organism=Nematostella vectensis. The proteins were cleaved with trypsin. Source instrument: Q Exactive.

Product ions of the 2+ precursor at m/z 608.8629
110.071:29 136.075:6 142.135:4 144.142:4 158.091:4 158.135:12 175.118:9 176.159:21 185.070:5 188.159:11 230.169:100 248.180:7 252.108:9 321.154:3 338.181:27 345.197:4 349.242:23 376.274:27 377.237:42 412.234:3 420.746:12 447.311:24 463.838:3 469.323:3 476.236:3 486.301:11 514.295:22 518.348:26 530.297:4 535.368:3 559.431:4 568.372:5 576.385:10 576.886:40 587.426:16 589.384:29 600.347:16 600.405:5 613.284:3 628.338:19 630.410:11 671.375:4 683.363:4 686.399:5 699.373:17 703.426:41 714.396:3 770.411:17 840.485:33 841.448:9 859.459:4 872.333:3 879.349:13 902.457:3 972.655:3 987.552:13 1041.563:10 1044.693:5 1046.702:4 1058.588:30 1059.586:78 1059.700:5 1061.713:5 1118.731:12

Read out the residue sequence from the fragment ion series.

The neutral mass of the precursor (m/z 608.8629, 2+) is 1215.711 Da.

The y series is read from the C-terminus and starts from water plus a proton (19.018):
y1 376.274: +357.256 = K(+229.16)
y2 447.311: +71.037 = A
y3 518.348: +71.037 = A
y4 589.384: +71.036 = A
y5 703.426: +114.042 = N
y6 840.485: +137.059 = H
From the end of the y ladder to the whole peptide (MH+): 376.23 = F with the terminal +229.16

Start at 1.007 (a proton) and follow the b series from the N-terminus:
b1 377.237: +376.230 = F with the terminal +229.16
b2 514.295: +137.058 = H
b3 628.338: +114.043 = N
b4 699.373: +71.035 = A
b5 770.411: +71.038 = A
b6 841.448: +71.037 = A
Gap from the last b ion to MH+ - H2O: 357.26 = K(+229.16)

The peptide matched here is [TMT6plex]-FHNAAAK[TMT6plex]; its mass is calculated as 1215.713 Da.

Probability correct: 99%
Fragment assignments:
ion	m/z
H immonium	110.071
intact tag	230.169
HN internal	252.108
a1	349.242
y1	376.274
b1	377.237
y6-NH3²⁺	412.234
y6²⁺	420.746
y2	447.311
a2	486.301
b2	514.295
y3	518.348
y4	589.384
prec-NH3²⁺	600.347
b3	628.338
a4	671.375
y5-NH3	686.399
b4	699.373
y5	703.426
b5	770.411
y6	840.485
b6	841.448